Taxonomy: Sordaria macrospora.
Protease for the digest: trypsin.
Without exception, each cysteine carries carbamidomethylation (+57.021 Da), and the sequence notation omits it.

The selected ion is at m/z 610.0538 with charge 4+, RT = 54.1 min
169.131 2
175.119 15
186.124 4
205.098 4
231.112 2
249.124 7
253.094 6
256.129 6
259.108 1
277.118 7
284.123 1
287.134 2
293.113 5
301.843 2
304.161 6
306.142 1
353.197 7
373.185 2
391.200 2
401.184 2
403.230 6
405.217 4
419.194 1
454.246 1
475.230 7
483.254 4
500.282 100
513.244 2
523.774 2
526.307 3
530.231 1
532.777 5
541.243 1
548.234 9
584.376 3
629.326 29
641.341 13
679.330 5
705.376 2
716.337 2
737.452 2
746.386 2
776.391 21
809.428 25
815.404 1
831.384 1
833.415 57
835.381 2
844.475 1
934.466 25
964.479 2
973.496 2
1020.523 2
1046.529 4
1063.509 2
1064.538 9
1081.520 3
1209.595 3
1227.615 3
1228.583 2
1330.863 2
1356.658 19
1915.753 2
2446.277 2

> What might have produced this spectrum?
KFIHDPAPGTYEFTGFEPVER (prob. 0.99)

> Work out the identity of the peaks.
ion	m/z
y4	500.28
y7	833.42
y5	629.33
y8	934.47
b7	809.43
y6	776.39
b12	1356.66
y1	175.12
b5	641.34
int PGTYE	548.23
int FT	249.12
int EF	277.12
y3	403.23
int PGT	256.13
y2	304.16
int HD	253.09
int YE	293.11
b10++	532.78
b3-H2O++	186.12
y4-NH3	483.25
b7++	405.22
int GF	205.10
b11-H2O	1209.60
b11	1227.62
b10-H2O++	523.77
int FT-H2O	231.11
int FIHD	513.24
y2-NH3	287.13
int EF-H2O	259.11
y7-H2O	815.40
int PGTY	419.19
int DPA	284.12

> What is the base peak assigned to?
The signal at m/z 500.282 is annotated y4: the last 4 residues (PVER), charge 1+.

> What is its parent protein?
DEAD/DEAH box helicase (SMACR_01134, A0A8S8ZM46), residues 931 to 951.

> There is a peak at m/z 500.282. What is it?
m/z 500.282 is due to y4, that is, the last 4 residues (PVER), charge 1+.

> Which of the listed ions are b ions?
b5, b7, b10, b11 and b12.